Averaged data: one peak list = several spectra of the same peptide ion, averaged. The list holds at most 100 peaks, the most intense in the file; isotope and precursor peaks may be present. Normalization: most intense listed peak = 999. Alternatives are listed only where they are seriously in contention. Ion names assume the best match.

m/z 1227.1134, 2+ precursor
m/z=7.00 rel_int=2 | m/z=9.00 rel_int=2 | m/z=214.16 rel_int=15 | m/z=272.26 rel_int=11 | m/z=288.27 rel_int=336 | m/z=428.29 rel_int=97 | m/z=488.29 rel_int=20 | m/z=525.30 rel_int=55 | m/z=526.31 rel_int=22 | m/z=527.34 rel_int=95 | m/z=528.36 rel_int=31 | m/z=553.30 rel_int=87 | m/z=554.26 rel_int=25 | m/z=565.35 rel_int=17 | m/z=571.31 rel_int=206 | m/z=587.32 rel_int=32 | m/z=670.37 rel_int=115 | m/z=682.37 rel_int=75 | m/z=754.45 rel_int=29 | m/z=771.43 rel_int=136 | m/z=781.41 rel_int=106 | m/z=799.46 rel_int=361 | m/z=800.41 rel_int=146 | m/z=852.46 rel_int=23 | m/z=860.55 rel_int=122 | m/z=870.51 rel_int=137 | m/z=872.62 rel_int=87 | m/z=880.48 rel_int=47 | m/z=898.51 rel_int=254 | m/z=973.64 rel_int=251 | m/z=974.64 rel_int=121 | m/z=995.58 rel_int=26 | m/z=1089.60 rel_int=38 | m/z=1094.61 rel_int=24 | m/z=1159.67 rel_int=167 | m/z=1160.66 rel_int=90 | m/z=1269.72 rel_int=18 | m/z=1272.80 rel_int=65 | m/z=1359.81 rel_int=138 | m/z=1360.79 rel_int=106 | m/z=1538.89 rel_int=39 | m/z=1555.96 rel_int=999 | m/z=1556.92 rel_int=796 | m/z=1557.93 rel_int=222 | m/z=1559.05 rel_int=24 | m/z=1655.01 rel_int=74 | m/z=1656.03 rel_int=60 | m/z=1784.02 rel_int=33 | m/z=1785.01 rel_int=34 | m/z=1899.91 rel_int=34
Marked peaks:
288.27,y2
860.55,y8
973.64,y9
1159.67,y11
1272.80,y12
1359.81,y13
1555.96,y15
1655.01,y16
1784.02,y17
670.37,b6
799.46,b7
898.51,b8
995.58,b9
1094.61,b10
571.31,y11-H2O 2+
1538.89,y15-NH3
781.41,b7-H2O
880.48,b8-H2O
527.34,a5
771.43,a7
870.51,a8
800.41,b7 isotope
974.64,y9 isotope
1160.66,y11 isotope
1360.79,y13 isotope
1556.92,y15 isotope
1656.03,y16 isotope
1785.01,y17 isotope
Suggested sequence: VPDGWDEVPVSIADLGGTEIDLR (90%)
Share of listed intensity explained: 84%
Stretches of unproven order: V1-D6, A13-D14, G16-D21, L22-R23

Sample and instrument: The material is from Zea mays. The experiment used HCD for fragmentation. Low-resolution MS/MS; allow 0.5 m/z on fragment masses.